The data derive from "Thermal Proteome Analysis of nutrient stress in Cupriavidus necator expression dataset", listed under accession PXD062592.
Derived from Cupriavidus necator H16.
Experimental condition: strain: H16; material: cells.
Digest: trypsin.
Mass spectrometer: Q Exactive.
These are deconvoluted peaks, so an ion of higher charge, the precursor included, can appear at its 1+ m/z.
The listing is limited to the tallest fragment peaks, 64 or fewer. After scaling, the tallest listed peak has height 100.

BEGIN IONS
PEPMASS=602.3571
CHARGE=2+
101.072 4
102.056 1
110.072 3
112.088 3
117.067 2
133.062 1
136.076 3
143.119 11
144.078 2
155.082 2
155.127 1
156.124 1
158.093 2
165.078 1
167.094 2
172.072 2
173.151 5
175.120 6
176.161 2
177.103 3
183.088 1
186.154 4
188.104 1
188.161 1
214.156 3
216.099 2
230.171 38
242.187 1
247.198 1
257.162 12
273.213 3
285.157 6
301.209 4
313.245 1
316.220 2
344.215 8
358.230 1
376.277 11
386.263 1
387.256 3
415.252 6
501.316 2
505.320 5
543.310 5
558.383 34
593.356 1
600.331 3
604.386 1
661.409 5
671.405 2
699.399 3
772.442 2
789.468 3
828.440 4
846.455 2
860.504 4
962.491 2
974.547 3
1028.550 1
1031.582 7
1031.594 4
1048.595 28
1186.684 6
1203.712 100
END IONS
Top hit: [+229.1629]-NAQGVQ[+0.9840]K[+229.1629] - 0.99
Modifications: a TMT 6/10/11-plex tag on the N-terminus, deamidation on Q6 and a TMT 6/10/11-plex tag on K7
Calculated monoisotopic mass: 1202.7025 Da
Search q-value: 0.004
Protein match: Small ribosomal subunit protein uS8 (rpsH, Q0K633)
Marked peaks: y1 (376.277), y2 (505.320), y3 (604.386), y4 (661.409), y5 (789.468), y6 (860.504), b1 (344.215), b2 (415.252), b3 (543.310), b4 (600.331), b5 (699.399), b6 (828.440), y5-NH3 (772.442), a1 (316.220), a2 (387.256), a5 (671.405), precursor-H2O++ (593.356), precursor (1203.712), Imm-Q (101.072), whole tag (230.171)